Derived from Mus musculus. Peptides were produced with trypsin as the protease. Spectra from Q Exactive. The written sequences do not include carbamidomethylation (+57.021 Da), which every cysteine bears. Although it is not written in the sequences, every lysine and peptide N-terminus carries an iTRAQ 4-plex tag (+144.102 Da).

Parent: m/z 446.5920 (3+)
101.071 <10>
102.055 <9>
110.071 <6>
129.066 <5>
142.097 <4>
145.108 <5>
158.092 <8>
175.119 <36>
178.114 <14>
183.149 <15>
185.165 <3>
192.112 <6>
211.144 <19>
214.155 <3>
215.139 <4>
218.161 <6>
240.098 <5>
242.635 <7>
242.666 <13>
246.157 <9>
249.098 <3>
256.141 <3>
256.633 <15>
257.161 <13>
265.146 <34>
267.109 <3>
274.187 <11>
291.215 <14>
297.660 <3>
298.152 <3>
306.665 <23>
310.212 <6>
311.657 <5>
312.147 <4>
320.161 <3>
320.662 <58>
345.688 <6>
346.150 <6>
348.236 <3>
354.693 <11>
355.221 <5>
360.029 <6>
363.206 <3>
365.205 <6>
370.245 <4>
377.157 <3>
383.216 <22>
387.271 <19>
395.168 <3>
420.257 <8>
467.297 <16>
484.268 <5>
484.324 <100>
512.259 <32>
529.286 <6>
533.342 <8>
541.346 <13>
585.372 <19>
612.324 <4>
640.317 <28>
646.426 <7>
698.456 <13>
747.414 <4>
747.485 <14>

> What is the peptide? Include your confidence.
THEQLTPLVR, probability 99%

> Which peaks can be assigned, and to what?
y1 +R 175.12
y2 +V 274.19
y3 +L 387.27
y4 +P 484.32
y4 2+ 242.67
y5 +T 585.37
y6 +L 698.46
b1 +T 246.16
b2 +H 383.22
b2 2+ 192.11
b3 +E 512.26
b3 2+ 256.63
b4 +Q 640.32
b4 2+ 320.66
y1-NH3 158.09
y2-NH3 257.16
y3-NH3 370.25
y4-NH3 467.30
b2-H2O 365.21
b4-H2O 2+ 311.66
b4-NH3 2+ 312.15
a1 218.16
a2 355.22
a3 484.27
a4 612.32
int(PL-CO) 183.15
int(PL) 211.14
int(LT) 215.14
int(HE-H2O) 249.10
int(HE) 267.11
int(PLV) 310.21
int(HEQ-H2O) 377.16
int(HEQ) 395.17
imm(Q) 101.07
imm(E) 102.06
imm(H) 110.07
tag ion 145.11

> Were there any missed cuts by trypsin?
Zero.